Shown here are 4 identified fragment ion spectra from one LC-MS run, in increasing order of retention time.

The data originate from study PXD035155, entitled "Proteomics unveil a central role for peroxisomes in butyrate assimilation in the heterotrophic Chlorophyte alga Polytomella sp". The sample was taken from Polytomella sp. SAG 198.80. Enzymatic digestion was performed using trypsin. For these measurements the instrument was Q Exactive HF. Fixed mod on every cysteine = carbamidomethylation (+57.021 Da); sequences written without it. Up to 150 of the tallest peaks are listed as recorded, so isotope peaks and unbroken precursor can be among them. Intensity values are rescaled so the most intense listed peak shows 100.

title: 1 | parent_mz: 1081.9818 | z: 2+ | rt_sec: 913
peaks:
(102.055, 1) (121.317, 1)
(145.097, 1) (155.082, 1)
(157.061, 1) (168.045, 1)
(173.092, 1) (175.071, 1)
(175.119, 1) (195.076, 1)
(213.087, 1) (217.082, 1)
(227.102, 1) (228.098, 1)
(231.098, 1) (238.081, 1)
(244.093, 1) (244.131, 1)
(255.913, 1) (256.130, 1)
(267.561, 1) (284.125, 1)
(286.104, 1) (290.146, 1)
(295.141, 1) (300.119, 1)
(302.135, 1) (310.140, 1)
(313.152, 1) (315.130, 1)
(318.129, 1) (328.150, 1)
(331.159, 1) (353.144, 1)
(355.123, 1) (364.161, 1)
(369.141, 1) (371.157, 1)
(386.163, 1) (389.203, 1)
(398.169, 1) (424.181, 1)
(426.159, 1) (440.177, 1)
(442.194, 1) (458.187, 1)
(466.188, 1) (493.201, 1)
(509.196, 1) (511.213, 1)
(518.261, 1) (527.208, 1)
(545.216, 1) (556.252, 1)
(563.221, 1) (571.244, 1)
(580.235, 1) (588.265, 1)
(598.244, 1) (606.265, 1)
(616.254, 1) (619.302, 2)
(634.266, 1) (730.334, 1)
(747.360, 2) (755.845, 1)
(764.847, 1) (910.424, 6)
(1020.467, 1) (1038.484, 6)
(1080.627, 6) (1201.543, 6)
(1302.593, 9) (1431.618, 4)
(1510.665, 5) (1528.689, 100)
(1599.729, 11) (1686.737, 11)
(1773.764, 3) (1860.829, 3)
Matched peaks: 175.119 -> y1 +R | 290.146 -> y2 +D | 518.261 -> y4 +EV | 619.302 -> y5 +T | 747.360 -> y6 +Q | 910.424 -> y7 +Y | 1038.484 -> y8 +Q | 1201.543 -> y9 +Y | 1302.593 -> y10 +T | 1431.618 -> y11 +E | 1528.689 -> y12 +P | 764.847 -> y12 2+ | 1599.729 -> y13 +A | 1686.737 -> y14 +S | 1860.829 -> y16 +SS | 173.092 -> b2 +AT | 302.135 -> b3 +E | 634.266 -> b7 | 730.334 -> y6-NH3 | 1020.467 -> y8-H2O | 1510.665 -> y12-H2O | 755.845 -> y12-H2O 2+ | 155.082 -> b2-H2O | 284.125 -> b3-H2O | 371.157 -> b4-H2O | 458.187 -> b5-H2O | 545.216 -> b6-H2O | 616.254 -> b7-H2O | 145.097 -> a2 | 157.061 -> internal-SS-H2O | 175.071 -> internal-SS | 213.087 -> internal-TE-H2O | 217.082 -> internal-ES | 227.102 -> internal-PE | 231.098 -> internal-TE | 256.130 -> internal-SAP | 300.119 -> internal-TES-H2O | 310.140 -> internal-PET-H2O | 318.129 -> internal-TES | 328.150 -> internal-PET | 102.055 -> imm. E
First choice: ATESSSAPETYQYQTEVDR with an M+1 precursor (confidence 0.99)
Chemical formula: C90H136N24O38
Share of listed intensity explained: 90%
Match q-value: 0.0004
Residues the ladder does not order: A1-T2, E16-V17

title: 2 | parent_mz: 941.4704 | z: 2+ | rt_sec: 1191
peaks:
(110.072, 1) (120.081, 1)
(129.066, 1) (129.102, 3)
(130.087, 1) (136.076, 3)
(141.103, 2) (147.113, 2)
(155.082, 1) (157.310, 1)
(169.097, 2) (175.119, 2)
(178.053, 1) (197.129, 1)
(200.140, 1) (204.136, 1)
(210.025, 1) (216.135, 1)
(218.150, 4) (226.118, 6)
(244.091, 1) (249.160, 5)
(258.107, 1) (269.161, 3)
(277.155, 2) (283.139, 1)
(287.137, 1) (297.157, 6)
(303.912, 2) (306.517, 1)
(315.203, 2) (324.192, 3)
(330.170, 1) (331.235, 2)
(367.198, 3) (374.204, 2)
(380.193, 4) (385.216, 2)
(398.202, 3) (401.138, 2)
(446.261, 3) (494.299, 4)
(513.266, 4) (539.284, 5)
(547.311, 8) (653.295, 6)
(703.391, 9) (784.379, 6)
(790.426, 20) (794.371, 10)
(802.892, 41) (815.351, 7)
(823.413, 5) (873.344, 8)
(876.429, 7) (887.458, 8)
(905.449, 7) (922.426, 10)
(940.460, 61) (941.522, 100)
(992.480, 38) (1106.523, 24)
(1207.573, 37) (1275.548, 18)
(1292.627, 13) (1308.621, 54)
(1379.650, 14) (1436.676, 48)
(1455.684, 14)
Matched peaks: 147.113 -> y1 +K | 218.150 -> y2 +A | 331.235 -> y3 +I | 446.261 -> y4 +D | 547.311 -> y5 +T | 703.391 -> y7 +GV | 790.426 -> y8 +S | 905.449 -> y9 +D | 992.480 -> y10 +S | 1106.523 -> y11 +N | 1207.573 -> y12 +T | 1308.621 -> y13 +T | 1379.650 -> y14 +A | 1436.676 -> y15 +G | 802.892 -> y17 2+ +PA | 277.155 -> b2 +LY | 374.204 -> b3 +P | 129.102 -> y1-H2O | 130.087 -> y1-NH3 | 200.140 -> y2-H2O | 887.458 -> y9-H2O | 794.371 -> y17-NH3 2+ | 249.160 -> a2 | 129.066 -> internal-AG | 141.103 -> internal-PA-CO | 169.097 -> internal-PA | 226.118 -> internal-PAG | 297.157 -> internal-PAGA | 398.202 -> internal-PAGAT | 136.076 -> imm. Y
First choice: LYPAGATTNSDSGVTDIAK with an M+1 precursor (confidence 0.99)
Chemical formula: C80H129N21O31
Share of listed intensity explained: 55%
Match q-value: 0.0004
Protein: Dihydroorotase, mitochondrial (PPAR00522_LOCUS17439, A0A7S0VIZ1)
Residues the ladder does not order: L1-Y2, G13-V14

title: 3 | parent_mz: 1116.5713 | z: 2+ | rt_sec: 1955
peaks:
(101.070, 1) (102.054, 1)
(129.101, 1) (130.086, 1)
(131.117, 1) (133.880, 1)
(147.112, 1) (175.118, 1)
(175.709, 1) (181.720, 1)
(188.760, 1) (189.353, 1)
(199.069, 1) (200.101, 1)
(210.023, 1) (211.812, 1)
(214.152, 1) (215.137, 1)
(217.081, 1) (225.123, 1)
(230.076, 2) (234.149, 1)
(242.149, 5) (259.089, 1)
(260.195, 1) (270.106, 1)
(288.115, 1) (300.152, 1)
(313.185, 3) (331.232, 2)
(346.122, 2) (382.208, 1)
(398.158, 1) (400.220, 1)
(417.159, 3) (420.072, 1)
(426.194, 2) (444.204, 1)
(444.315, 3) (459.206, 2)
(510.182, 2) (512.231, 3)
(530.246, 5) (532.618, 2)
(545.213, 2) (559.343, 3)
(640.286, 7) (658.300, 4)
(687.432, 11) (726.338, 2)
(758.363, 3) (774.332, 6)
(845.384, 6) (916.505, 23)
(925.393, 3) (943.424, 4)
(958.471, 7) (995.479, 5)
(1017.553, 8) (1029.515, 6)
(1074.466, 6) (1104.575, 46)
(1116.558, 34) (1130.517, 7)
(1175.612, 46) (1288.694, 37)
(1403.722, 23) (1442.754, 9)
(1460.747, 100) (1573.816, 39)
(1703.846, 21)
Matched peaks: 147.112 -> y1 +K | 260.195 -> y2 +L | 331.232 -> y3 +A | 444.315 -> y4 +L | 559.343 -> y5 +D | 687.432 -> y6 +K | 916.505 -> y9 +GGD | 1017.553 -> y10 +T | 1104.575 -> y11 +S | 1175.612 -> y12 +A | 1288.694 -> y13 +L | 1403.722 -> y14 +D | 1460.747 -> y15 +G | 1573.816 -> y16 +L | 995.479 -> y20 2+ | 242.149 -> b2 +LQ | 313.185 -> b3 +A | 400.220 -> b4 +S | 658.300 -> b6 +EE | 943.424 -> b9 +LGD | 129.101 -> y1-H2O | 130.086 -> y1-NH3 | 1442.754 -> y15-H2O | 225.123 -> b2-NH3 | 382.208 -> b4-H2O | 512.231 -> b5-NH3 | 640.286 -> b6-H2O | 214.152 -> a2 | 199.069 -> internal-SE-H2O | 200.101 -> internal-QA | 217.081 -> internal-SE | 230.076 -> internal-GGD | 259.089 -> internal-EE | 270.106 -> internal-ASE-H2O | 288.115 -> internal-ASE | 300.152 -> internal-ELG | 346.122 -> internal-SEE | 417.159 -> internal-ASEE | 459.206 -> internal-SEEL | 101.070 -> imm. Q | 102.054 -> imm. E
First choice: LQASEELGDLASTGGDKDLALK with an M+1 precursor (confidence 0.99)
Chemical formula: C94H159N25O37
Share of listed intensity explained: 77%
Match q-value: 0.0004
Protein: Clathrin heavy chain (PPAR00522_LOCUS12783, A0A7S0V4E8)
Residues the ladder does not order: L1-Q2, G14-D16

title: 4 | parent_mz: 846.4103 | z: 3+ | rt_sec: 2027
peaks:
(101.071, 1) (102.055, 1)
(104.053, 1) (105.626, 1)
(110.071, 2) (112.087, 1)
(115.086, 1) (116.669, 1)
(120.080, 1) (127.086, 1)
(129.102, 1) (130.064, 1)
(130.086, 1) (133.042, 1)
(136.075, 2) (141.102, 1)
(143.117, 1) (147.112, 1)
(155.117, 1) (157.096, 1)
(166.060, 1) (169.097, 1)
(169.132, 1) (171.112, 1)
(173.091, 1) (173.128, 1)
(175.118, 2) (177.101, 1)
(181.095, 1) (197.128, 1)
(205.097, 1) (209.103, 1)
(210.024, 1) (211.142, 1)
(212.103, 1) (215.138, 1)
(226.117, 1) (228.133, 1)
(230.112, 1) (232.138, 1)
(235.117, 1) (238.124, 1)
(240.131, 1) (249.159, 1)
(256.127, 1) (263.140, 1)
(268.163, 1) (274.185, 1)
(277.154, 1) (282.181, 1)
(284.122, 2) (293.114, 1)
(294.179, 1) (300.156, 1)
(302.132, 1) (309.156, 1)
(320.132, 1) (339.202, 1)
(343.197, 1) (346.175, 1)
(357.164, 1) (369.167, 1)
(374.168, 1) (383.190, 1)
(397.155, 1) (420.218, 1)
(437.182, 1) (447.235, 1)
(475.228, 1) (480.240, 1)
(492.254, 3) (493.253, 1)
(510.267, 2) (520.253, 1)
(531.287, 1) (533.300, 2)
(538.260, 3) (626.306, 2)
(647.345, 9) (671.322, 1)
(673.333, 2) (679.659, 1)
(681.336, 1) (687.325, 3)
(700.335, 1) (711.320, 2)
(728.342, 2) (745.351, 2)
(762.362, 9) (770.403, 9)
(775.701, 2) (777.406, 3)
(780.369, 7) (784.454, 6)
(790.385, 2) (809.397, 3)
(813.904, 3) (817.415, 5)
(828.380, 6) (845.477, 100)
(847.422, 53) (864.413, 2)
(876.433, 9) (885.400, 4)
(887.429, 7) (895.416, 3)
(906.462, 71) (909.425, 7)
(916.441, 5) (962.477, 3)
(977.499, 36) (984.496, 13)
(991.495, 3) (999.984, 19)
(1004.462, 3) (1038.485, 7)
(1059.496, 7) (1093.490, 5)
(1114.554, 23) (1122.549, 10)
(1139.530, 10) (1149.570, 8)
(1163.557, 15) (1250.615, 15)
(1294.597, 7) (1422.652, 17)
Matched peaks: 175.118 -> y1 +R | 232.138 -> y2 +G | 420.218 -> y4 +ST | 533.300 -> y5 +I | 809.397 -> y7 +FE | 906.462 -> y8 +P | 1114.554 -> y10 +HA | 687.325 -> y12 2+ +MQ | 999.984 -> y19 2+ | 302.132 -> b3 +EAT | 538.260 -> b5 +VH | 864.413 -> b9 | 977.499 -> b10 +L | 1163.557 -> b12 +AD | 1294.597 -> b13 +M | 1422.652 -> b14 +Q | 780.369 -> b15 2+ +H | 828.380 -> y15-NH3 2+ | 1059.496 -> y20-H2O 2+ | 284.122 -> b3-H2O | 383.190 -> b4-H2O | 520.253 -> b5-H2O | 309.156 -> b6-H2O 2+ | 480.240 -> b10-H2O 2+ | 102.055 -> a1 | 173.091 -> a2 | 510.267 -> a5 | 141.102 -> internal-PA-CO | 169.097 -> internal-PA | 209.103 -> internal-HA | 212.103 -> internal-ASA-H2O | 230.112 -> internal-ASA | 235.117 -> internal-HP | 256.127 -> internal-PAS | 300.156 -> internal-LAD | 343.197 -> internal-ASAL | 374.168 -> internal-PFE | 101.071 -> imm. Q | 104.053 -> imm. M | 110.071 -> imm. H | 112.087 -> imm. R-NH3 | 120.080 -> imm. F
First choice: EATVHPASALADMQHAPFEISTGR with an M+1 precursor (confidence 0.90)
Chemical formula: C109H170N32O36S
Share of listed intensity explained: 41%
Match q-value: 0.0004
Protein: Uncharacterized protein (PPAR00522_LOCUS9588, A0A7S0UW67)
Residues the ladder does not order: E1-T3, V4-H5, P6-A9, A11-D12, F18-E19, S21-T22